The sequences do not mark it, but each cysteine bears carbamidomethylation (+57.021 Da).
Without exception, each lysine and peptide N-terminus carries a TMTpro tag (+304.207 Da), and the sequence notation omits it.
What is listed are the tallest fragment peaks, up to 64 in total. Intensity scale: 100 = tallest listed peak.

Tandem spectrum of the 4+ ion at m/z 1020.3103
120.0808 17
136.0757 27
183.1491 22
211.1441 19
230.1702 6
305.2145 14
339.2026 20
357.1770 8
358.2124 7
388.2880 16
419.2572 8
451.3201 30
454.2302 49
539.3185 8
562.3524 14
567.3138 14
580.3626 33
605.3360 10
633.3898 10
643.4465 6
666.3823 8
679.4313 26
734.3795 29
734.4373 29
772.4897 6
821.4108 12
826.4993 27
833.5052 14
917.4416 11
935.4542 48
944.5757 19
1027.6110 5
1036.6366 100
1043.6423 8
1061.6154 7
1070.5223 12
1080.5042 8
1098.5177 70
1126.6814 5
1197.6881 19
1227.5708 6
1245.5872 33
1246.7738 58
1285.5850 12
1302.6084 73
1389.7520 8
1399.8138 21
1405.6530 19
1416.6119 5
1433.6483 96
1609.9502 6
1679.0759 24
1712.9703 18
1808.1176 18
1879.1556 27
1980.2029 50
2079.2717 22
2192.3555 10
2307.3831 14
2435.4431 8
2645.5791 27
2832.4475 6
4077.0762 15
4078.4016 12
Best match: NWESNYFGMPLQDLVTAEKPIPLFVEK
Conf.: 0.99
Mods: only the fixed ones | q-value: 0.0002 | Protein: Rho GTPase-activating protein 5 (Arhgap5, A6HBI5) | Neutral mass: 4077.212 Da
Labelled peaks: y1 +K 451.3201; y2 +E 580.3626; y3 +V 679.4313; y4 +F 826.4993; y6 +PL 1036.6366; y8 +PI 1246.7738; y9 +K 1679.0759; y10 +E 1808.1176; y11 +A 1879.1556; y12 +T 1980.2029; y13 +V 2079.2717; y14 +L 2192.3555; y15 +D 2307.3831; y16 +Q 2435.4431; y18 +PL 2645.5791; b1 +N 419.2572; b2 +W 605.3360; b3 +E 734.3795; b4 +S 821.4108; b5 +N 935.4542; b6 +Y 1098.5177; b7 +F 1245.5872; b8 +G 1302.6084; b9 +M 1433.6483; b19 2832.4475; y2-H2O 562.3524; b5-H2O 917.4416; b6-H2O 1080.5042; b7-H2O 1227.5708; b8-NH3 1285.5850; b9-NH3 1416.6119; a6 1070.5223; a9 1405.6530; int. PL-CO 183.1491; int. PL 211.1441; int. PLQ 339.2026; int. LQD 357.1770; int. PLF 358.2124; int. PLQD 454.2302; int. PLQDL 567.3138; int. AEK 633.3898; int. KPI 643.4465; int. PLQDLV 666.3823; int. TAEK 734.4373; int. EKPI 772.4897; imm(F) 120.0808; imm(Y) 136.0757; tag ion 305.2145

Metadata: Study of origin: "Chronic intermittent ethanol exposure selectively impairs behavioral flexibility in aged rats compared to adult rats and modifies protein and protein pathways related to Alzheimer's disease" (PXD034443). The biological source of the sample is Rattus norvegicus. The sample: material: hippocampus; time: young adult (8 weeks old at start); tmt mix: ethanol gavage and water gavage rats; fraction: 13. The enzyme used for digestion was trypsin. Measurements were performed with Q Exactive HF as the instrument.